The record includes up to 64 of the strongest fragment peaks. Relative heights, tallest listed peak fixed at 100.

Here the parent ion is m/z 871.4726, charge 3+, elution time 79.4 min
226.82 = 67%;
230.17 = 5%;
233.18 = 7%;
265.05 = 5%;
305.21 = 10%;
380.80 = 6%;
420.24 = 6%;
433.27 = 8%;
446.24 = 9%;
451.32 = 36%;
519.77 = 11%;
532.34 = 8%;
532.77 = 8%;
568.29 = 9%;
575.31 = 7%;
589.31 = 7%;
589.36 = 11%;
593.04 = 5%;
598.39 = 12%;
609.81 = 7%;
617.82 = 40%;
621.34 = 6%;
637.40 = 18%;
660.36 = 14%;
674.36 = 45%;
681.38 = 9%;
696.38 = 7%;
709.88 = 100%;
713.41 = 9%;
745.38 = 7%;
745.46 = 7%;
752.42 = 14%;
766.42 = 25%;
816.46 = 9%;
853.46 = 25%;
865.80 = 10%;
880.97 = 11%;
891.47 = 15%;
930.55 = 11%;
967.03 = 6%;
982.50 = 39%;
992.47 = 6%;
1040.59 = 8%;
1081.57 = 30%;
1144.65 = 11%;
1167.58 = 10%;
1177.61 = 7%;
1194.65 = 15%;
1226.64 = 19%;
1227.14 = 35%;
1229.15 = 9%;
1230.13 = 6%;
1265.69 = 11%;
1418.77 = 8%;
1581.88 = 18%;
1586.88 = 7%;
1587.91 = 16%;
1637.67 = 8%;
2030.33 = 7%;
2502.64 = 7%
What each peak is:
568.29 → y4
681.38 → y5
752.42 → y6
853.46 → y7
982.50 → y8
1081.57 → y9
1194.65 → y10
1265.69 → y11
420.24 → b1
532.77 → b8^2+
1177.61 → b9
589.31 → b9^2+
617.82 → b10^2+
674.36 → b11^2+
709.88 → b12^2+
766.42 → b13^2+
865.80 → parent-NH3^3+
305.21 → tag ion
Peptide: (tmtpro)-DRESGGTGLGLAIVETAIQQHR
Posterior probability: 99%
Modified residues: a TMTpro tag on the N-terminus | Chemical formula: C104[13C]7H187N33[15N]2O37 | Calculated mass: 2611.4003 Da | Precursor mass error: -1.6 ppm | Explained intensity: 45% | Bond coverage: 12 of 21 | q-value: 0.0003 | Precursor neutral mass: 2611.396 Da

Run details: Protein digestion was performed with trypsin. Measurements were performed with Orbitrap Fusion Lumos as the instrument.